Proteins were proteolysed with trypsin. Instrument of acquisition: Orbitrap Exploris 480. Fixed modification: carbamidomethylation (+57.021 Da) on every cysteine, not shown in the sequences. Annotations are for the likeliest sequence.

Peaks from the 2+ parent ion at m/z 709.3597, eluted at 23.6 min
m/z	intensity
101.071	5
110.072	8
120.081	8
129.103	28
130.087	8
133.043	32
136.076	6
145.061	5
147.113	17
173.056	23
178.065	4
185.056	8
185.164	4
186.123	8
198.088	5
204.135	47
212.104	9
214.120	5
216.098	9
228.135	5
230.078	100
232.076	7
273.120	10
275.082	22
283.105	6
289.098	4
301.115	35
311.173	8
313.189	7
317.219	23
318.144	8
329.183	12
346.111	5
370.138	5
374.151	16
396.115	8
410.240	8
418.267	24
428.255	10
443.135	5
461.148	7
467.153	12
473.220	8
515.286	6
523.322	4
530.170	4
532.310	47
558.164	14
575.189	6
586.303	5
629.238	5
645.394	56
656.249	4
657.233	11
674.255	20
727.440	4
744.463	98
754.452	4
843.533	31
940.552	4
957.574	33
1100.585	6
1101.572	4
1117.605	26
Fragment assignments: 147.11 [y1 +K]; 204.14 [y2 +G]; 317.22 [y3 +L]; 418.27 [y4 +T]; 532.31 [y5 +N]; 645.39 [y6 +I]; 744.46 [y7 +V]; 843.53 [y8 +V]; 957.57 [y9 +N]; 1117.61 [y10 +C]; 173.06 [b2 +N[Deamidated]G]; 230.08 [b3 +G]; 301.12 [b4 +A]; 461.15 [b5 +C]; 575.19 [b6 +N]; 674.26 [b7 +V]; 129.10 [y1-H2O]; 130.09 [y1-NH3]; 186.12 [y2-H2O]; 515.29 [y5-NH3]; 727.44 [y7-NH3]; 940.55 [y9-NH3]; 1100.59 [y10-NH3]; 283.11 [b4-H2O]; 443.14 [b5-H2O]; 558.16 [b6-NH3]; 656.25 [b7-H2O]; 657.23 [b7-NH3]; 145.06 [a2]; 273.12 [a4]; 198.09 [int NT-H2O]; 214.12 [int NV]; 216.10 [int NT]; 228.14 [int IN]; 232.08 [int AC]; 275.08 [int CN]; 289.10 [int GAC]; 311.17 [int INT-H2O]; 313.19 [int NVV]; 329.18 [int INT]; 374.15 [int CNV]; 473.22 [int CNVV]; 133.04 [imm. C(cam)]
Peptide matches:
1) N[Deamidated]GGACNVVINTLGK [very strong, 99%]
PTMs: deamidation on N1
Elemental formula: C58H100N18O21S
Calculated mass: 1416.7031 Da
Mass error: +1.2 ppm
Matched intensity: 86%
Bonds covered: 12 of 13
Observed mass: 1416.705 Da